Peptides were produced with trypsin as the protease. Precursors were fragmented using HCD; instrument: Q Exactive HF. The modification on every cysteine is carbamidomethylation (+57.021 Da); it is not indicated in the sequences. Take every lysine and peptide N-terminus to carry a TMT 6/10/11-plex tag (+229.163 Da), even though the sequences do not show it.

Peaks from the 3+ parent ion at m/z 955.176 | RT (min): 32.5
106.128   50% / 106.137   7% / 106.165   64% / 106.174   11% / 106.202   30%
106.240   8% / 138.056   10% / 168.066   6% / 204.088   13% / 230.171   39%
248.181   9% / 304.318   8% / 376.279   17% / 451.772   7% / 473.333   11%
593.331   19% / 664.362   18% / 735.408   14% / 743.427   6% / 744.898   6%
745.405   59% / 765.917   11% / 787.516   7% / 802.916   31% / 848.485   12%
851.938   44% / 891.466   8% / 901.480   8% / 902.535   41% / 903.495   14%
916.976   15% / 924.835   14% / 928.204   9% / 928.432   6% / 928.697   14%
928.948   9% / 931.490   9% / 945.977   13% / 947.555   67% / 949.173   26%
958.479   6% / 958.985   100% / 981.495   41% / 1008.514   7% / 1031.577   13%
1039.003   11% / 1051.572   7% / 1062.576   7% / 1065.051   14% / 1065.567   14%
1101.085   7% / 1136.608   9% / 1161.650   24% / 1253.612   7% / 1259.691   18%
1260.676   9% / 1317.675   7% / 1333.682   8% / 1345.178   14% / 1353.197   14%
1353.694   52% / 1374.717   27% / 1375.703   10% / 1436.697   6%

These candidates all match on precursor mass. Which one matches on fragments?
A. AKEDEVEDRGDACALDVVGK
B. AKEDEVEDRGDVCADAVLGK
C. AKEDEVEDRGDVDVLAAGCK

C = AKEDEVEDRGDVDVLAAGCK. For the b and y ions, the match counts are 16 for A, 18 for B and 26 for C.

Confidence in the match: 99%
Interpreted peaks:
mz,ion
376.28,y1
593.33,y3
664.36,y4
735.41,y5
848.49,y6
947.56,y7
1062.58,y8
1161.65,y9
1333.68,y11
745.41,y12^2+
802.92,y13^2+
916.98,y15^2+
981.50,y16^2+
1039.00,y17^2+
787.52,b3
902.54,b4
451.77,b4^2+
1031.58,b5
1259.69,b7
1374.72,b8
765.92,b9^2+
851.94,b11^2+
901.48,b12^2+
958.99,b13^2+
1008.51,b14^2+
1065.05,b15^2+
949.17,precursor-H2O^3+
230.17,whole tag